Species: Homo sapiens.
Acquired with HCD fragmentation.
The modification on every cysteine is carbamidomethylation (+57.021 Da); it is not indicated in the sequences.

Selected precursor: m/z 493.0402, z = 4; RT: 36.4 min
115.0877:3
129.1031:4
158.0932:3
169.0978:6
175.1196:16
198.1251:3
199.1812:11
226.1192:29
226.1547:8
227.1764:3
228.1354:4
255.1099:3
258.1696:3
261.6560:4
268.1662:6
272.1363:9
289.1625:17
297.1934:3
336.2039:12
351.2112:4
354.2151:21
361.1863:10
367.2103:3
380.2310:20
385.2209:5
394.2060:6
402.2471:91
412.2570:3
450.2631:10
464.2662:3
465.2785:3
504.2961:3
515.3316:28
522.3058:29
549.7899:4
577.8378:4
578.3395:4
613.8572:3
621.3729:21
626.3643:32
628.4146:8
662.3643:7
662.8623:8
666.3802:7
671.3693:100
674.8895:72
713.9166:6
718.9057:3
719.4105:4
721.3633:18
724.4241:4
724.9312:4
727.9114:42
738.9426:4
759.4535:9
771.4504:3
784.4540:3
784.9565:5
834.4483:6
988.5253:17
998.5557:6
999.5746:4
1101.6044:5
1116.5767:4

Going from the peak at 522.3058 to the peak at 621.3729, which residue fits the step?
The observed gap, 99.0671, agrees with the residue mass of valine (V), 99.0684.

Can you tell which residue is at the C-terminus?
Arginine, symbol R.

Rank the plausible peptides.
KPQPAVPPRPSADLILNR
Probability: 99%

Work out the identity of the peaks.
175.12,y1
289.16,y2
402.25,y3
515.33,y4
258.17,y4^2+
628.41,y5
577.84,y10^2+
626.36,y11^2+
674.89,y12^2+
450.26,y12^3+
724.42,y13^2+
226.15,b2
354.22,b3
522.31,b5
261.66,b5^2+
621.37,b6
578.34,b11^2+
613.86,b12^2+
671.37,b13^2+
727.91,b14^2+
784.45,b15^2+
158.09,y1-17
272.14,y2-17
385.22,y3-17
666.38,y12-17^2+
336.20,b3-18
169.10,b3-17^2+
504.30,b5-18
662.36,b13-18^2+
662.86,b13-17^2+
718.91,b14-18^2+
198.13,internal PQ-28
199.18,internal LI-28
226.12,internal PQ
227.18,internal LI
228.14,internal LN
268.17,internal PAV
719.41,b14-18^2+ isotope
724.93,y13^2+ isotope
784.96,b15^2+ isotope

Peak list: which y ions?
y1, y2, y3, y4, y5, y10, y11, y12 and y13.

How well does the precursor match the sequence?
Calc. m/z 493.0390, error +2.4 ppm.

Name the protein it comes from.
Putative neutrophil cytosol factor 1B (NCF1B, A6NI72), residues 361 to 378 (not unique: other genes encoding it, 2).

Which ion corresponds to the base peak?
The signal at m/z 671.3693 corresponds to b13^2+, namely the first 13 residues (KPQPAVPPRPSAD), charge 2+.